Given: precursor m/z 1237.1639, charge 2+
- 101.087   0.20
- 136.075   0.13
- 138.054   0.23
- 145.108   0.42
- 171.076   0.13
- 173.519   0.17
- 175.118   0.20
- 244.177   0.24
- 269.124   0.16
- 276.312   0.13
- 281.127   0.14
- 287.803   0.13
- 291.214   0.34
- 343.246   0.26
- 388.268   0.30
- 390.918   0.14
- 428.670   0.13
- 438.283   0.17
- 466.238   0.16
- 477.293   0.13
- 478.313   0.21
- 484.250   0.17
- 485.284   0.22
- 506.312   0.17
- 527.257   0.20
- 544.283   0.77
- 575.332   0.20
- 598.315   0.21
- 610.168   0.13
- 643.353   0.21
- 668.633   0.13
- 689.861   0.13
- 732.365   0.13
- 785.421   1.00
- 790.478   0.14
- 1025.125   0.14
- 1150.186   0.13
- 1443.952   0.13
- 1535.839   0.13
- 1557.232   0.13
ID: (itraq4)-VVYSPVDGTRPSESIVVPGNTR, 0.90
Modified residues: an iTRAQ 4-plex tag on the N-terminus | Molecular formula: C105[13C]3H177N30[15N]O35 | Calculated mass: 2472.3094 Da | Bonds covered: 7 of 21 | Measured neutral mass: 2472.313 Da
Fragment annotation:
136.075: imm(Y)
145.108: whole tag
175.118: y1
244.177: b1
269.124: internal PGN
343.246: b2
478.313: a3
506.312: b3
527.257: y5-17
544.283: y5
575.332: b4-18
643.353: y6
785.421: y15(2+)

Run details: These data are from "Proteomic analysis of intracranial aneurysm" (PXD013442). The material is from Homo sapiens. The sample: material: brain vessel tissue; groups in itraq mix: control and three intracranial aneurysm subgroups (pooled). The protein sample was treated with trypsin for digestion. Note that the data were acquired on LTQ Orbitrap with HCD fragmentation.